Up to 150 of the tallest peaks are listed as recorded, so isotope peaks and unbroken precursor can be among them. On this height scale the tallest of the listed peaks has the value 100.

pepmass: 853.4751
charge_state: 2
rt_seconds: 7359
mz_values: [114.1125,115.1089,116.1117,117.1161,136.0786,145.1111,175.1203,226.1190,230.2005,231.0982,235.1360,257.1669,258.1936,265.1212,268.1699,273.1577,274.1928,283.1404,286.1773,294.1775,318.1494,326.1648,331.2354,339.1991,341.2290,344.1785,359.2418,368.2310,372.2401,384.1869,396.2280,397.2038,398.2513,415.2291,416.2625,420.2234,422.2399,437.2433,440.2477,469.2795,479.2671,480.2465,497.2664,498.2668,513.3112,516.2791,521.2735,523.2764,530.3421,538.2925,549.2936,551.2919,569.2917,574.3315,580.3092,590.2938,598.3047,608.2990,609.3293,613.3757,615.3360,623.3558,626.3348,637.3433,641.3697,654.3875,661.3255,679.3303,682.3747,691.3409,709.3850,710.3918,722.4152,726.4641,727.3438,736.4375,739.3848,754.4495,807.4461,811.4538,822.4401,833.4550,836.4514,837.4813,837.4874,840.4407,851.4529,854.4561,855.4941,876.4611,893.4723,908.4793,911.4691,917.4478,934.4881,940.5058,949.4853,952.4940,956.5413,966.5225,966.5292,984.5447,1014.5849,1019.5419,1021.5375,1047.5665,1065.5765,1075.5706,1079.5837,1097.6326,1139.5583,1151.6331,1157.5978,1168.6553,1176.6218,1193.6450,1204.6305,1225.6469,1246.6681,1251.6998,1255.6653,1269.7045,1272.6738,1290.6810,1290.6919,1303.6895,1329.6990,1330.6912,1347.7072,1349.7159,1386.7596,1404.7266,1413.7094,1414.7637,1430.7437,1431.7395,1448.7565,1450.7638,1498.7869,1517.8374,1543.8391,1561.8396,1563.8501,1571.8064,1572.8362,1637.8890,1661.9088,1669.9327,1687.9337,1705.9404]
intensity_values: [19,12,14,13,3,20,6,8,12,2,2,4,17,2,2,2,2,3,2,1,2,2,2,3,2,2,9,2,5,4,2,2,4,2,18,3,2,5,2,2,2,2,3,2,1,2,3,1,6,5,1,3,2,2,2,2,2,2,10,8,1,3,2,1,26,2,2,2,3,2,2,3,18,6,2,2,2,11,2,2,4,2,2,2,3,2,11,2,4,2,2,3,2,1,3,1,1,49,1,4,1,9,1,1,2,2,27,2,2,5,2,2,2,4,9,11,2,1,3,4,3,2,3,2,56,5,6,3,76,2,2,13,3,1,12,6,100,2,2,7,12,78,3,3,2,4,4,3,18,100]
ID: [iTRAQ4plex]-LTGPQITELATYVR
Probability correct: 0.99
Mods: an iTRAQ 4-plex tag on the N-terminus
Formula: C74[13C]3H128N19[15N]O23
Calculated mass: 1704.9532 Da
Error: -10.3 ppm
Intensity explained: 69%
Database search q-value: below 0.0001
From protein: Cytochrome C (cycA, Q9KIW6)
Protein positions: 239-252
Taxon: Acidithiobacillus ferrooxidans
Observed mass: 1704.936 Da
Peaks accounted for:
114.1125,reporter
115.1089,reporter
116.1117,reporter
117.1161,reporter
136.0786,immonium Y
175.1203,y1
230.2005,a1
258.1936,b1
274.1928,y2
326.1648,ITE-H2O internal
339.1991,PQI internal
341.2290,b2-H2O
344.1785,ITE internal
359.2418,b2
384.1869,TGPQ internal
398.2513,b3-H2O
416.2625,b3
420.2234,y3-NH3
437.2433,y3
440.2477,PQIT internal
513.3112,b4
521.2735,y4-NH3
538.2925,y4
609.3293,y5
613.3757,a5
623.3558,b5-H2O
637.3433,y11-NH3++
641.3697,b5
682.3747,PQITEL internal
722.4152,y6
736.4375,b6-H2O
754.4495,b6
833.4550,y7-H2O
837.4874,b7-H2O
851.4529,y7
855.4941,b7
934.4881,y8-H2O
952.4940,y8
956.5413,a8
966.5225,b8-H2O
984.5447,b8
1047.5665,y9-H2O
1065.5765,y9
1097.6326,b9
1151.6331,b10-NH3
1168.6553,b10
1176.6218,y10-NH3
1193.6450,y10
1251.6998,b11-H2O
1269.7045,b11
1272.6738,y11-H2O
1290.6919,y11
1329.6990,y12-H2O
1330.6912,y12-H2O 13C
1347.7072,y12
1414.7637,b12-H2O
1430.7437,y13-H2O
1431.7395,y13-H2O 13C
1448.7565,y13
1705.9404,parent

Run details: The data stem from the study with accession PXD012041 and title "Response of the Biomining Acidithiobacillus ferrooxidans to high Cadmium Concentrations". The sample originates from Acidithiobacillus ferrooxidans ATCC 53993. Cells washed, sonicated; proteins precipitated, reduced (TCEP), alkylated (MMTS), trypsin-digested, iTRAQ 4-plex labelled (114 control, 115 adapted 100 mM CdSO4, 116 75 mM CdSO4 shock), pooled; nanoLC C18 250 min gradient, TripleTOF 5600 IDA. Experimental condition: strain: ATCC 53993; material: cells; itraq mix: control (114), adapted to 100 mM CdSO4 (115), 60 min shock in 75 mM CdSO4 (116). Digestion: trypsin. Recorded on TripleTOF 5600.